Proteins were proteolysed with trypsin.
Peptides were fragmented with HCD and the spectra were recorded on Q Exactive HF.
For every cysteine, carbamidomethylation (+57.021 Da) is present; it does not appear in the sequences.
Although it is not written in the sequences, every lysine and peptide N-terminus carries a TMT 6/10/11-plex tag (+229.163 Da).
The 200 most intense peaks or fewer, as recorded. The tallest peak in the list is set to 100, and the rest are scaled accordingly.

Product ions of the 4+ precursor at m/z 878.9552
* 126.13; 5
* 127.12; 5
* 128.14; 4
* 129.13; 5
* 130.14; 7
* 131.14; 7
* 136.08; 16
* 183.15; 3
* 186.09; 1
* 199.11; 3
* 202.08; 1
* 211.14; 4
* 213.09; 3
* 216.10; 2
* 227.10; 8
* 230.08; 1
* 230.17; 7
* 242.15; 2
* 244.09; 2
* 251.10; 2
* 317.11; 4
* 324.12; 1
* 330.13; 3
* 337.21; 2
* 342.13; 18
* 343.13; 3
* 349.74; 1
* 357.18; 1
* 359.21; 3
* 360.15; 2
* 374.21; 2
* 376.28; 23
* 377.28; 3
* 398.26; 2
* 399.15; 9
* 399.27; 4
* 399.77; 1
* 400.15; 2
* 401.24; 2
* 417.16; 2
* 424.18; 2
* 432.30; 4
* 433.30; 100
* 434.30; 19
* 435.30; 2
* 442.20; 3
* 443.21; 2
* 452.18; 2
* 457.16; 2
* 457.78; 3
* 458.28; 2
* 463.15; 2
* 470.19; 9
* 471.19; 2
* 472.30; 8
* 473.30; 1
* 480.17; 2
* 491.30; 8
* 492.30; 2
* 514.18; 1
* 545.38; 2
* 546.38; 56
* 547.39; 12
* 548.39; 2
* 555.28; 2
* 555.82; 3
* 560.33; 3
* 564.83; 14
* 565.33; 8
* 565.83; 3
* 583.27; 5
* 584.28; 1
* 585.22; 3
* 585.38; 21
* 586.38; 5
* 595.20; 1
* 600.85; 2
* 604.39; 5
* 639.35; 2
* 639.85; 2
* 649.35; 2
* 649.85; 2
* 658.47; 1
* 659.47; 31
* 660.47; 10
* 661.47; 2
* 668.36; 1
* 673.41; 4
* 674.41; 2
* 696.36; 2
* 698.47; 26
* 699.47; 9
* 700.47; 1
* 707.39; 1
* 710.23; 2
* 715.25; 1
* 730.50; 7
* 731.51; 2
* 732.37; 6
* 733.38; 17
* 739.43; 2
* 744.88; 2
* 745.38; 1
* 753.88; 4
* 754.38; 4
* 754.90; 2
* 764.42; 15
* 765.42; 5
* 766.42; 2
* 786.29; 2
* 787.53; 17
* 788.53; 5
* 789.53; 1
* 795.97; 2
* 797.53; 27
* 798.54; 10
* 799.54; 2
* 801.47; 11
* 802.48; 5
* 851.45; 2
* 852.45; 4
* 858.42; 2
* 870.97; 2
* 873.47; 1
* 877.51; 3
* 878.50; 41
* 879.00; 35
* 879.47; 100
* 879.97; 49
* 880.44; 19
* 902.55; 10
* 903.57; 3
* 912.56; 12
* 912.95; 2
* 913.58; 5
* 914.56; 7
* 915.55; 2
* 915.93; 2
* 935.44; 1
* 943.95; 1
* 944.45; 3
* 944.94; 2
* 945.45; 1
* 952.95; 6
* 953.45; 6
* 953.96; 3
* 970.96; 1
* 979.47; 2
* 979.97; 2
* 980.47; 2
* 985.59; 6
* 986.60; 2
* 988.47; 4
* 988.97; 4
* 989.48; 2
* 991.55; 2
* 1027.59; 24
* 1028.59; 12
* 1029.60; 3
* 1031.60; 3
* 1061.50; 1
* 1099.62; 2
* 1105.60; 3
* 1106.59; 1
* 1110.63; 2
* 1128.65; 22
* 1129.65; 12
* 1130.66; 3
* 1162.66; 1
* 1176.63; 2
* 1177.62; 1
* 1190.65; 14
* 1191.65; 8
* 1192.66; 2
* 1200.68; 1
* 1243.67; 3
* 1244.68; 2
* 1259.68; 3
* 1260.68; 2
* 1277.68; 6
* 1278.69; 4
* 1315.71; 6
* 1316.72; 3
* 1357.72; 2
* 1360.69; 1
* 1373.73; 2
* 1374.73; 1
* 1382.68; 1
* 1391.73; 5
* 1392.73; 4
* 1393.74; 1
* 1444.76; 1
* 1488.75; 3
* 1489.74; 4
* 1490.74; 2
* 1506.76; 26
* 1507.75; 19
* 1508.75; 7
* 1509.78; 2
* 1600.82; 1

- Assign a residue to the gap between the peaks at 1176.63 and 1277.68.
  The difference is 101.05, which corresponds to threonine (T), residue mass 101.05.

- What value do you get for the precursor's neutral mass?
  With 1.00728 as the proton mass, (m/z − 1.00728) × 4 = 3511.792 Da.

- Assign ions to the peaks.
  376.28 (y1); 491.30 (y2); 604.39 (y3); 764.42 (y4); 991.55 (y6); 1105.60 (y7); 1176.63 (y8); 1277.68 (y9); 639.35 (y9 2+); 733.38 (y11 2+); 912.95 (y14 2+); 560.33 (b3); 673.41 (b4); 801.47 (b5); 914.56 (b6); 985.59 (b7); 1099.62 (b8); 1200.68 (b9); 1315.71 (b10); 374.21 (y4-NH3 2+); 1259.68 (y9-H2O); 136.08 (imm. Y); 230.17 (intact tag); 126.13 (tag reporter); 127.12 (tag reporter); 128.14 (tag reporter); 129.13 (tag reporter); 130.14 (tag reporter); 131.14 (tag reporter); 377.28 (y1 isotope); 492.30 (y2 isotope); 639.85 (y9 2+ isotope); 674.41 (b4 isotope); 765.42 (y4 isotope); 766.42 (y4 2nd isotope); 802.48 (b5 isotope); 986.60 (b7 isotope); 1177.62 (y8 isotope); 1260.68 (y9-H2O isotope); 1278.69 (y9 isotope); 1316.72 (b10 isotope)

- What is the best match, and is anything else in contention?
  TQTLQLANTDPLYPDFSTTANNICIDK (confident, 99%)
Likely co-fragmented peptide: EIILVDDYSNDPEDGALLGK (3+, m/z 878.81): 433.30 (y2); 472.30 (b2); 546.38 (y3); 585.38 (b3); 659.47 (y4); 698.47 (b4); 730.50 (y5); 787.53 (y6); 797.53 (b5); 902.55 (y7); 912.56 (b6); 1027.59 (b7); 1031.60 (y8); 1128.65 (y9); 1190.65 (b8); 1243.67 (y10); 1357.72 (y11); 1391.73 (b10); 1444.76 (y12); 1506.76 (b11)